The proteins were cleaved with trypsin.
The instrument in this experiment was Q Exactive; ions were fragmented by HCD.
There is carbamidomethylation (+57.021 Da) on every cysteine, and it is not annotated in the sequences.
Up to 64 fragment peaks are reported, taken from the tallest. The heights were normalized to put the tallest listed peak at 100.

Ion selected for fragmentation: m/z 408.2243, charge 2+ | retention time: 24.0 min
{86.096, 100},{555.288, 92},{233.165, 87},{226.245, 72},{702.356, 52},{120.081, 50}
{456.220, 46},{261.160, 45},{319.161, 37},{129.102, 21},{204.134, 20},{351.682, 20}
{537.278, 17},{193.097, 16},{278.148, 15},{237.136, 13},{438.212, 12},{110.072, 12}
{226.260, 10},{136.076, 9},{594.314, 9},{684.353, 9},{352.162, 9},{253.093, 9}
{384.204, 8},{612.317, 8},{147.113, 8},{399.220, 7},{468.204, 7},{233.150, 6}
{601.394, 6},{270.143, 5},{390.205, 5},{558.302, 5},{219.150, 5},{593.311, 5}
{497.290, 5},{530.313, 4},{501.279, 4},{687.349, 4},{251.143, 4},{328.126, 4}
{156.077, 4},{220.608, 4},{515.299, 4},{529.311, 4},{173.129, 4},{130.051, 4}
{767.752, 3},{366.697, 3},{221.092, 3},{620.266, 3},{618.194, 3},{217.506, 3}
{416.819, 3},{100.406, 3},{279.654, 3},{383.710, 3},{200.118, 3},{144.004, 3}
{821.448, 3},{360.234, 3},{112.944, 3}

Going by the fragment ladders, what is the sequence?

The uncharged mass of the precursor at m/z 408.2243 (2+) is 814.434 Da.

Starting from water plus a proton (19.018), the y series reads from the C-terminus:
y1 147.113: +128.095 = K
y2 204.134: +57.021 = G
y3 319.161: +115.027 = tentatively D
y4 456.220: +137.059 = H
y5 555.288: +99.068 = V
y6 702.356: +147.068 = F
Going from the last y ion to the whole peptide (MH+): 113.09 = L/I

b ions read from the N-terminal end; the starting point is a proton (1.007):
b2 261.160: +260.153 = tentatively F + L/I, order unknown
b4 497.290: +236.130 = tentatively H + V, order unknown
b5 612.317: +115.027 = tentatively D
From the last b ion to the whole peptide (MH+, less water): 185.11 = tentatively G + K, order unknown

Together the steps give LFVH<gap 115.027>GK, with each open stretch written as its mass. Each L may be isoleucine.

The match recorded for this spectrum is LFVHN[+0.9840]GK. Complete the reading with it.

N[+0.9840] weighs 115.027, for the gap of 115.027.
Whole peptide: calculated 814.434 Da, measured 814.434.

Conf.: very strong, 99%
Peak annotations:
86.096: imm. L/I
110.072: imm. H
120.081: imm. F
129.102: y1-18
147.113: y1
204.134: y2
233.165: a2
237.136: internal VH
253.093: internal HN[+0.9840]
261.160: b2
278.148: y5^2
319.161: y3
351.682: y6^2
352.162: internal VHN[+0.9840]
384.204: internal FVH
399.220: p-18^2
438.212: y4-18
456.220: y4
497.290: b4
555.288: y5
612.317: b5
702.356: y6